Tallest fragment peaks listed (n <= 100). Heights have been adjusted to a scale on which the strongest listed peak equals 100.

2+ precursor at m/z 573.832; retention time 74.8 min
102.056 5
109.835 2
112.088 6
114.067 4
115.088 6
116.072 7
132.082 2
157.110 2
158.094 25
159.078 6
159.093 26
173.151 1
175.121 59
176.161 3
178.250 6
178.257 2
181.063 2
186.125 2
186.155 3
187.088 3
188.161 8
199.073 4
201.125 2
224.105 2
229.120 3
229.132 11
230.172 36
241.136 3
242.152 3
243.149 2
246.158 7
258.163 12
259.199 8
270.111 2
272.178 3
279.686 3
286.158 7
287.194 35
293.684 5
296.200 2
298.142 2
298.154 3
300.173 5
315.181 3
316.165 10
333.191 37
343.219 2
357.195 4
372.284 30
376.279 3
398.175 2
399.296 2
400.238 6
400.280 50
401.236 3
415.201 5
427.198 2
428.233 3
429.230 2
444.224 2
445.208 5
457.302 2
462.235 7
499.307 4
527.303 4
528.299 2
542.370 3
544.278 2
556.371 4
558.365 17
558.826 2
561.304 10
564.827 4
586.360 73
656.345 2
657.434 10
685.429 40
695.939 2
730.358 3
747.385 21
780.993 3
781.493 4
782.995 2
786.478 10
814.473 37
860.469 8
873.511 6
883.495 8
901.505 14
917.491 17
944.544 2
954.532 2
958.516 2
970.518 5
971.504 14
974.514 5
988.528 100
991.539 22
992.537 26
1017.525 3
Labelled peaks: [(175.12, "y1"), (246.16, "y2"), (333.19, "y3"), (462.24, "y4"), (561.30, "y5"), (747.39, "y6"), (860.47, "y7"), (287.19, "b1"), (400.28, "b2"), (586.36, "b3"), (685.43, "b4"), (814.47, "b5"), (901.51, "b6"), (157.11, "y1-H2O"), (158.09, "y1-NH3"), (229.13, "y2-NH3"), (315.18, "y3-H2O"), (316.17, "y3-NH3"), (444.22, "y4-H2O"), (445.21, "y4-NH3"), (544.28, "y5-NH3"), (730.36, "y6-NH3"), (883.50, "b6-H2O"), (954.53, "b7-H2O"), (259.20, "a1"), (372.28, "a2"), (558.37, "a3"), (657.43, "a4"), (786.48, "a5"), (873.51, "a6"), (564.83, "parent-H2O++"), (159.08, "int. SA"), (201.13, "int. VE-CO"), (229.12, "int. VE"), (258.16, "int. WV-CO"), (272.18, "int. IW-CO"), (286.16, "int. WV"), (300.17, "int. IW"), (415.20, "int. WVE"), (102.06, "imm(E)"), (112.09, "imm(R-NH3)"), (159.09, "imm(W)"), (230.17, "intact tag")]
Candidate peptides:
1. (tmt)-GIWVESAR 99%
Calculated monoisotopic mass: 1145.6396 Da; Share of listed intensity explained: 67%; Bonds covered: 7 of 7; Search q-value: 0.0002; Source protein: Nitrilase/cyanide hydratase and apolipoprotein N-acyltransferase (Dhaf_0304, B8G0V2); Residues: 346-353; Species: Desulfitobacterium hafniense

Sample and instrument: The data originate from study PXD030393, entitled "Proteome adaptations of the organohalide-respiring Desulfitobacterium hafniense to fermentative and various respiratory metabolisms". The sample material stems from Desulfitobacterium hafniense DCB-2. Experimental condition: strain: DCB-2; material: cells; extract: OFF-Gel peptide fraction; fraction: 07. Proteolytic enzyme: trypsin. Instrument: Orbitrap Fusion Lumos, HCD.